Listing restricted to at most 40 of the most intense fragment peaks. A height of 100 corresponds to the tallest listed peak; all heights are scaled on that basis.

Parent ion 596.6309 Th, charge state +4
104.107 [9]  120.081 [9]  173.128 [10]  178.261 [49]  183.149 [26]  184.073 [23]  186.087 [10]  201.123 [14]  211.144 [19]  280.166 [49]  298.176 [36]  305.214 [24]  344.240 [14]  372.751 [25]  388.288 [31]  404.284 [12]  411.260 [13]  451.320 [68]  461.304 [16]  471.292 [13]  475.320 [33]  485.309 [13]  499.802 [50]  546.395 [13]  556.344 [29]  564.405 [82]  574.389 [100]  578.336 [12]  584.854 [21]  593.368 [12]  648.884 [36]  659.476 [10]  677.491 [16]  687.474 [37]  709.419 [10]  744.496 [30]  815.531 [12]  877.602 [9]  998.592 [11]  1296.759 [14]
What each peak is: 173.128 int LS-CO, 183.149 int PL-CO, 184.073 int S(-h2o)GG, 186.087 int GQ, 201.123 int LS, 211.144 int PL, 280.166 int PLS-H2O, 298.176 int PLS, 305.214 whole tag, 404.284 b1, 411.260 int PLSL, 451.320 y1, 475.320 b2, 546.395 a3, 564.405 y2, 574.389 b3, 659.476 y3-H2O, 677.491 y3, 687.474 b4, 744.496 b5, 815.531 b6, 877.602 y5, 998.592 b9, 1296.759 b12
Match: (tmtpro)-VAVLGAS(-h2o)GGIGQPLSLLLK(tmtpro) [85%]
Modifications: a TMTpro tag on the N-terminus, dehydration on S7 and a TMTpro tag on K19; Monoisotopic mass: 2382.4859 Da; Error: +3.6 ppm; Bonds covered: 12 of 18; Taxon: Mus musculus

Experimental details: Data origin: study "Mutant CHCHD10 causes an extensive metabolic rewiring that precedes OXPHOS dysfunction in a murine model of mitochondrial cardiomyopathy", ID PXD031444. Organism of origin: Mus musculus. Conditions of this sample: material: heart. The enzyme used for digestion was trypsin. Note that the data were acquired on Orbitrap Fusion Lumos with HCD fragmentation.